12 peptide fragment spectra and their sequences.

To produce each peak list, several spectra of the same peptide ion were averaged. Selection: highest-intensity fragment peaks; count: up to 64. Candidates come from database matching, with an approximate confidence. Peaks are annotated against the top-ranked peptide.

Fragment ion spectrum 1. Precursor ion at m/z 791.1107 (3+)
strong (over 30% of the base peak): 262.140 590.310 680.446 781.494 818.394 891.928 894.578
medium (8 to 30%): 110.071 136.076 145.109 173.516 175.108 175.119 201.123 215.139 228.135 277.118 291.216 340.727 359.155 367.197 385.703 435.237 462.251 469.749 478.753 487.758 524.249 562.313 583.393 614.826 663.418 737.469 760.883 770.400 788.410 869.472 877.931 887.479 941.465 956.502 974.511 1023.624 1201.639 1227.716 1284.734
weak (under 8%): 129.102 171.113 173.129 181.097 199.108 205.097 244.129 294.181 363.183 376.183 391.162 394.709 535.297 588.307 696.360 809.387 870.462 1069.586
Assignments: 175.119 y1+ +R, 583.393 y5+, 680.446 y6+ +P, 340.727 y6++, 781.494 y7+ +T, 894.578 y8+ +I, 1023.624 y9+ +E, 1227.716 y11+ +GF, 1284.734 y12+ +G, 363.183 b2+ +[+144.1021]-MS, 462.251 b3+ +V, 590.310 b4+ +Q, 788.410 b6+ +PT, 887.479 b7+ +V, 974.511 b8+ +S, 1201.639 b11+ +LGG, 663.418 y6-NH3+, 770.400 b6-H2O+, 869.472 b7-H2O+, 956.502 b8-H2O+, 1069.586 b9-H2O+, 562.313 a4+, 171.113 internal LG, 173.129 internal TV-CO, 181.097 internal PT-H2O, 199.108 internal PT, 201.123 internal TV, 205.097 internal GF, 215.139 internal IT, 228.135 internal VQ, 277.118 internal FE, 294.181 internal PPV, 391.162 internal GGFE, 145.109 whole tag, 870.462 b7-H2O+ isotope
Best hit: [+144.1021]-MSVQPTVSLGGFEITPPVVLR
How sure: 99%

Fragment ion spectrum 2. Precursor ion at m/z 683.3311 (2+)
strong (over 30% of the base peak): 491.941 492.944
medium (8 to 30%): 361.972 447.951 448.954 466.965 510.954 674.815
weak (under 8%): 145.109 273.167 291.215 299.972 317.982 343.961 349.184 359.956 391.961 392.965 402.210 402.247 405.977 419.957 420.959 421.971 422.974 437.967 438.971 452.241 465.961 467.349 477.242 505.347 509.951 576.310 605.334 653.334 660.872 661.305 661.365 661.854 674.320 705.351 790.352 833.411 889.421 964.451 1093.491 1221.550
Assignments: 349.184 y3+ +SSR, 477.242 y4+ +Q, 576.310 y5+ +V, 705.351 y6+ +E, 833.411 y7+ +Q, 964.451 y8+ +M, 1093.491 y9+ +E, 273.167 b1+ +[+144.1021]-Q, 402.210 b2+ +E, 661.305 b4+ +MQ, 790.352 b5+ +E, 889.421 b6+ +V, 674.320 parent-H2O++, 674.815 parent-NH3++, 145.109 whole tag
Best hit: [+144.1021]-QEMQEVQSSR
How sure: 90%

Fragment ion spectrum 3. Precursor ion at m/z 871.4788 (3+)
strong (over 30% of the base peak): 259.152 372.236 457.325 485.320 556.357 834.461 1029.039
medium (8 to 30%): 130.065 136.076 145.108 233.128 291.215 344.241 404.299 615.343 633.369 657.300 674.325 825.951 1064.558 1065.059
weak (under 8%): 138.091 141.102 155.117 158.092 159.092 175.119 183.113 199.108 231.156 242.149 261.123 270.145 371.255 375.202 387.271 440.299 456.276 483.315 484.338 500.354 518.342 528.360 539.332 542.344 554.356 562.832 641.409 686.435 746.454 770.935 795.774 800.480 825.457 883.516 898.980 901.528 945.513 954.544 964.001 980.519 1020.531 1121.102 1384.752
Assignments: 175.119 y1+ +R, 387.271 y3+ +LV, 500.354 y4+ +I, 686.435 y5+ +W, 800.480 y6+ +N, 901.528 y7+ +T, 834.461 y13++, 898.980 y14++ +E, 980.519 y15++ +Y, 1029.039 y16++ +P, 1064.558 y17++ +A, 1121.102 y18++ +L, 259.152 b1+ +[+144.1021]-N, 372.236 b2+ +L, 485.320 b3+ +L, 556.357 b4+ +A, 945.513 b7+ +PYE, 615.343 b9++ +QR, 964.001 b15++, 158.092 y1-NH3+, 883.516 y7-H2O+, 825.457 y13-H2O++, 825.951 y13-NH3++, 1020.531 y16-NH3++, 539.332 b4-NH3+, 231.156 a1+, 344.241 a2+, 457.325 a3+, 528.360 a4+, 233.128 internal PY-CO, 261.123 internal PY, 674.325 internal PYEQR, 136.076 immonium Y, 159.092 immonium W, 145.108 whole tag, 1065.059 y17++ isotope
Best hit: [+144.1021]-NLLAPYEQRPWAQTNWILVR
How sure: 99%

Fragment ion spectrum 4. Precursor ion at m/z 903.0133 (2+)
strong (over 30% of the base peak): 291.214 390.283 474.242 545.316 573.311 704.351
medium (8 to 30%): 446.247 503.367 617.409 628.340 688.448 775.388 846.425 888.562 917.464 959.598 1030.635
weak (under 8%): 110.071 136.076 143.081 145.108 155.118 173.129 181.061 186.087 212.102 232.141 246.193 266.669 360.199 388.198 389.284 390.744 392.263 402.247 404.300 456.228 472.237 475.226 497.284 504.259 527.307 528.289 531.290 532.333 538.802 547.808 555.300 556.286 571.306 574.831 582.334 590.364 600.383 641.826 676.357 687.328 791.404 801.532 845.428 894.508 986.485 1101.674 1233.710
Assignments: 291.214 y1+ +K[+144.1021], 390.283 y2+ +V, 503.367 y3+ +I, 617.409 y4+ +N, 688.448 y5+ +A, 801.532 y6+ +I, 888.562 y7+ +S, 959.598 y8+ +A, 1030.635 y9+ +A, 1101.674 y10+ +A, 232.141 b1+ +[+144.1021]-S, 360.199 b2+ +Q, 474.242 b3+ +N, 573.311 b4+ +V, 704.351 b5+ +M, 775.388 b6+ +A, 846.425 b7+ +A, 917.464 b8+ +A, 600.383 y4-NH3+, 456.228 b3-H2O+, 555.300 b4-H2O+, 556.286 b4-NH3+, 687.328 b5-NH3+, 986.485 b9-H2O+, 446.247 a3+, 545.316 a4+, 676.357 a5+, 143.081 internal AA, 186.087 internal AN, 145.108 whole tag
Best hit: [+144.1021]-SQNVMAAASIANIVK[+144.1021]
How sure: 99%

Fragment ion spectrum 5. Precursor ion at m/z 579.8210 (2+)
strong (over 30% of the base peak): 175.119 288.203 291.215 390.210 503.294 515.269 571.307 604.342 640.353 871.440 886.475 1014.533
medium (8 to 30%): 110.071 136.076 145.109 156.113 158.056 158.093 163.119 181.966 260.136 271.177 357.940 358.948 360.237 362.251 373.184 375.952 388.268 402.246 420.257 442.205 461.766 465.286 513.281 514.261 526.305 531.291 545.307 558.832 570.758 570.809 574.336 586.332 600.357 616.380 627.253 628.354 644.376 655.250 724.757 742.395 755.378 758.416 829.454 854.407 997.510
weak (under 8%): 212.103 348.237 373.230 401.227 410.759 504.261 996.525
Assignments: 175.119 y1+ +R, 288.203 y2+ +I, 531.291 y4+ +NE, 644.376 y5+ +I, 758.416 y6+ +N, 829.454 y7+ +A, 886.475 y8+ +G, 401.227 b3+ +[+144.1021]-QGA, 515.269 b4+ +N, 628.354 b5+ +I, 742.395 b6+ +N, 871.440 b7+ +E, 158.093 y1-NH3+, 271.177 y2-NH3+, 513.281 y4-H2O+, 514.261 y4-NH3+, 854.407 b7-NH3+, 373.230 a3+, 600.357 a5+, 571.307 parent-NH3++, 145.109 whole tag
Best hit: [+144.1021]-QGANINEIR
How sure: 99%

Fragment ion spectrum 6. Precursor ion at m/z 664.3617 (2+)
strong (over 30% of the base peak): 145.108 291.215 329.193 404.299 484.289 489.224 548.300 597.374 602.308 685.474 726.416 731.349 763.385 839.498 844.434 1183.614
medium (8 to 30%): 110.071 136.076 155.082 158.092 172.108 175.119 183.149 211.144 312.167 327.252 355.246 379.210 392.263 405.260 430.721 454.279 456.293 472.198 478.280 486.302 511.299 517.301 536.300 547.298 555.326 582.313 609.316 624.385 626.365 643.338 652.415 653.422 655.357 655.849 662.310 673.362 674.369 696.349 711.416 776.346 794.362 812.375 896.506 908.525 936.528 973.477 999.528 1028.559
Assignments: 175.119 y1+ +R, 329.193 y3+ +PG, 489.224 y4+ +C[+57.0215], 602.308 y5+ +L, 731.349 y6+ +E, 844.434 y7+ +L, 973.477 y8+ +E, 355.246 b2+ +[+144.1021]-PL, 484.289 b3+ +E, 597.374 b4+ +L, 726.416 b5+ +E, 839.498 b6+ +L, 999.528 b7+ +C[+57.0215], 158.092 y1-NH3+, 312.167 y3-NH3+, 472.198 y4-NH3+, 327.252 a2+, 456.293 a3+, 655.357 parent-H2O++, 655.849 parent-NH3++, 155.082 internal PG, 145.108 whole tag
Best hit: [+144.1021]-PLELELC[+57.0215]PGR
How sure: 99%

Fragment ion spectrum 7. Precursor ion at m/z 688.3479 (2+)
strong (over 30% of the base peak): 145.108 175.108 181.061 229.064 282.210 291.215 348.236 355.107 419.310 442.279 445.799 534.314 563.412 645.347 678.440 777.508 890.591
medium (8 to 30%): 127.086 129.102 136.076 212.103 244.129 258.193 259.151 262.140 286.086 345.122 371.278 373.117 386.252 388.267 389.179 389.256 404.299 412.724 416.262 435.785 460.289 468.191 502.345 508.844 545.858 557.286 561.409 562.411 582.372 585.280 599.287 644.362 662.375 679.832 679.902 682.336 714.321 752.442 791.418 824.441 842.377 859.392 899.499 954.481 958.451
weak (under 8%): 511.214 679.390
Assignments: 291.215 y1+ +K[+144.1021], 348.236 y2+ +G, 534.314 y3+ +W, 662.375 y4+ +Q, 791.418 y5+ +E, 954.481 y6+ +Y, 259.151 b1+ +[+144.1021]-N, 585.280 b3+ +YY, 714.321 b4+ +E, 842.377 b5+ +Q, 644.362 y4-H2O+, 645.347 y4-NH3+, 557.286 a3+, 679.832 parent-NH3++, 136.076 immonium Y, 145.108 whole tag
Best hit: [+144.1021]-NYYEQWGK[+144.1021]
How sure: 99%

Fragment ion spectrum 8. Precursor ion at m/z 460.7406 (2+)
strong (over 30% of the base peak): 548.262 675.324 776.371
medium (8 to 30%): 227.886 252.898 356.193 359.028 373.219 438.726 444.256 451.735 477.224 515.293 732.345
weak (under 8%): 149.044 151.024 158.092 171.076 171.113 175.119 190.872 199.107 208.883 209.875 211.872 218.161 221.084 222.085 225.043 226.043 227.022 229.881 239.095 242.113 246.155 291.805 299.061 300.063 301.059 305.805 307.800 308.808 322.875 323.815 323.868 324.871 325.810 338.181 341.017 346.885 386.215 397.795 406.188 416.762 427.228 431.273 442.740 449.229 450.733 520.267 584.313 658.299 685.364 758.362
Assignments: 175.119 y1+ +R, 373.219 y3+ +PT, 444.256 y4+ +A, 515.293 y5+ +A, 675.324 y6+ +C[+57.0215], 246.155 b1+ +[+144.1021]-T, 406.188 b2+ +C[+57.0215], 477.224 b3+ +A, 548.262 b4+ +A, 158.092 y1-NH3+, 356.193 y3-NH3+, 427.228 y4-NH3+, 658.299 y6-NH3+, 218.161 a1+, 449.229 a3+, 520.267 a4+, 451.735 parent-H2O++
Best hit: [+144.1021]-TC[+57.0215]AAPTR
How sure: 99%

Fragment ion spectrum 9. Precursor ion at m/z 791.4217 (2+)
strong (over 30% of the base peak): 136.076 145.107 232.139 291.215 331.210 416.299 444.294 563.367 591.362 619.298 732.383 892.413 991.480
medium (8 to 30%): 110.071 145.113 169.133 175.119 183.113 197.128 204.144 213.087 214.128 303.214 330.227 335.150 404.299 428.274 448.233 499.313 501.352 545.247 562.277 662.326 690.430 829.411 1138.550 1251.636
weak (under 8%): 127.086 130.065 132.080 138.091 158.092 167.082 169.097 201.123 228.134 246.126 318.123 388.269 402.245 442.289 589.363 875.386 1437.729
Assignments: 175.119 y1+ +R, 335.150 y2+ +C[+57.0215], 448.233 y3+ +I, 562.277 y4+ +N, 619.298 y5+ +G, 732.383 y6+ +L, 892.413 y7+ +C[+57.0215], 991.480 y8+ +V, 1138.550 y9+ +F, 1251.636 y10+ +L, 232.139 b1+ +[+144.1021]-S, 331.210 b2+ +V, 444.294 b3+ +L, 591.362 b4+ +F, 690.430 b5+ +V, 158.092 y1-NH3+, 318.123 y2-NH3+, 545.247 y4-NH3+, 875.386 y7-NH3+, 204.144 a1+, 303.214 a2+, 416.299 a3+, 563.367 a4+, 228.134 internal NI, 145.107 whole tag
Best hit: [+144.1021]-SVLFVC[+57.0215]LGNIC[+57.0215]R
How sure: 99%

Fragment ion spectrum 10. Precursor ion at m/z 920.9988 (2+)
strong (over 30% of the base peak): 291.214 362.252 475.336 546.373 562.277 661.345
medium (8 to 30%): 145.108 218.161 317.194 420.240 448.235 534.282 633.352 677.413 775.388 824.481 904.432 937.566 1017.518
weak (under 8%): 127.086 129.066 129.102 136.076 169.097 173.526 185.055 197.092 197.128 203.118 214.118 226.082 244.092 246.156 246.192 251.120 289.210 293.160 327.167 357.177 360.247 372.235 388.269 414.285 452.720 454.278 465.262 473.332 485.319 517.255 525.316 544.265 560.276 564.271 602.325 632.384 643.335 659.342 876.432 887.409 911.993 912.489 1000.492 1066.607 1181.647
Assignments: 291.214 y1+ +K[+144.1021], 362.252 y2+ +A, 475.336 y3+ +I, 546.373 y4+ +A, 677.413 y5+ +M, 824.481 y6+ +F, 937.566 y7+ +I, 1066.607 y8+ +E, 246.156 b1+ +[+144.1021]-T, 317.194 b2+ +A, 448.235 b3+ +M, 562.277 b4+ +N, 661.345 b5+ +V, 775.388 b6+ +N, 904.432 b7+ +E, 1017.518 b8+ +I, 544.265 b4-H2O+, 643.335 b5-H2O+, 887.409 b7-NH3+, 1000.492 b8-NH3+, 218.161 a1+, 420.240 a3+, 534.282 a4+, 633.352 a5+, 876.432 a7+, 911.993 parent-H2O++, 912.489 parent-NH3++, 214.118 internal NV, 226.082 internal NE-H2O, 244.092 internal NE, 357.177 internal NEI, 145.108 whole tag
Best hit: [+144.1021]-TAMNVNEIFMAIAK[+144.1021]
How sure: 99%

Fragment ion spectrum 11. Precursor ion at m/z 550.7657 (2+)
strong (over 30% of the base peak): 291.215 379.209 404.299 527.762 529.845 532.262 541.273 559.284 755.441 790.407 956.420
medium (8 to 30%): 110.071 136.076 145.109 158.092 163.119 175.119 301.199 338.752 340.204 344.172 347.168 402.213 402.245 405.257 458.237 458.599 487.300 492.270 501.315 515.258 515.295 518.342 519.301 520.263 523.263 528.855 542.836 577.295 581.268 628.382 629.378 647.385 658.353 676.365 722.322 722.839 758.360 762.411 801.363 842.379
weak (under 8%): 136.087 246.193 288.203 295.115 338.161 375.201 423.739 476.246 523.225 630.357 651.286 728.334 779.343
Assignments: 175.119 y1+ +R, 379.209 y3+ +GF, 581.268 y5+ +SD, 728.334 y6+ +F, 842.379 y7+ +N, 520.263 b3+ +[+144.1021]-NNF, 722.322 b5+ +SD, 779.343 b6+ +G, 158.092 y1-NH3+, 492.270 a3+, 145.109 whole tag
Best hit: [+144.1021]-NNFSDGFR
How sure: 99%

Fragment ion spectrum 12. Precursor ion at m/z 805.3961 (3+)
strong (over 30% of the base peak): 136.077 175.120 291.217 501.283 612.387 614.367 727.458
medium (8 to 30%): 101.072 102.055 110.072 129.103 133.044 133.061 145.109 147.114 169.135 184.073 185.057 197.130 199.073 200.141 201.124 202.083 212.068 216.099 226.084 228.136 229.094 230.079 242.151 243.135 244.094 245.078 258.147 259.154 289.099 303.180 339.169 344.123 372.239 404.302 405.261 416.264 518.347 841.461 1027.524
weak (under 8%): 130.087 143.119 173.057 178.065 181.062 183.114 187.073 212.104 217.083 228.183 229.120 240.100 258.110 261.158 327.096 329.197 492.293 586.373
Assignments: 175.120 y1+ +R, 303.180 y2+ +Q, 416.264 y3+ +L, 612.387 y5+ +PV, 841.461 y7+ +ND, 1027.524 y9+ +GE, 259.154 b1+ +[+144.1021]-N, 372.239 b2+ +I, 501.283 b3+ +E, 614.367 b4+ +L, 727.458 b5+ +I, 586.373 a4+, 101.072 immonium Q, 102.055 immonium E, 133.044 immonium C(cam), 145.109 whole tag
Best hit: [+144.1021]-NIELIC[+57.0215]QENEGENDPVLQR
How sure: 99%

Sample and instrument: The analysed material came from Plasmodium falciparum. Dissociation method: HCD.